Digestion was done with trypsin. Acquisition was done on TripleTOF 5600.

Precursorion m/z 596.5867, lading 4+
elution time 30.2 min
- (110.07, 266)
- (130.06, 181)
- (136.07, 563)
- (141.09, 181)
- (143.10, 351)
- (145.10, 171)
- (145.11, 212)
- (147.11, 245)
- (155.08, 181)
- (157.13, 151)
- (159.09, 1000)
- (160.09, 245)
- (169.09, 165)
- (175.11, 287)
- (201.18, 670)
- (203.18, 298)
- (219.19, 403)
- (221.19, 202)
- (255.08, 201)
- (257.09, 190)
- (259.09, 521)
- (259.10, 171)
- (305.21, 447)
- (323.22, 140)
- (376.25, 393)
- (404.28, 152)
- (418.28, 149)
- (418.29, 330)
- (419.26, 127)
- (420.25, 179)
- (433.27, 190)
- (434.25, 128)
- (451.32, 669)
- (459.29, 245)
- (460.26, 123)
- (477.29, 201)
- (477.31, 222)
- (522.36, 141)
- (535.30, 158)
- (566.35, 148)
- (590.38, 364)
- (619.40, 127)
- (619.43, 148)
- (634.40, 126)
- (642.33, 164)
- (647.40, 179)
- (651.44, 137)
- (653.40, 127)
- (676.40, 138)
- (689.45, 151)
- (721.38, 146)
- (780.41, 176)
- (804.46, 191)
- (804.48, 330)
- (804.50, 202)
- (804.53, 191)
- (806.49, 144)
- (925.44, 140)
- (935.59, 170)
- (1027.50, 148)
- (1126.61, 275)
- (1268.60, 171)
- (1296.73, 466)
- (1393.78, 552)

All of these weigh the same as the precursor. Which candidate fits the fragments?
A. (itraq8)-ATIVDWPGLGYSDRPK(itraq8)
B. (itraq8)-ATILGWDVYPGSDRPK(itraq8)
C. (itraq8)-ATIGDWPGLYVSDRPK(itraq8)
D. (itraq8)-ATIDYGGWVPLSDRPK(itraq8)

The answer is (itraq8)-ATIVDWPGLGYSDRPK(itraq8), option A. The b and y ion matches total 10 for A, 4 for B, 5 for C and 4 for D.

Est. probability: 99%
Identified fragments: imm. W 159.09, b_1 376.25, y_1 451.32, b_2-H2O 459.29, b_2 477.29, y_6 2+ 535.30, b_3 590.38, b_4 689.45, b_5 804.48, y_7 1126.61, y_9 1296.73, y_10 1393.78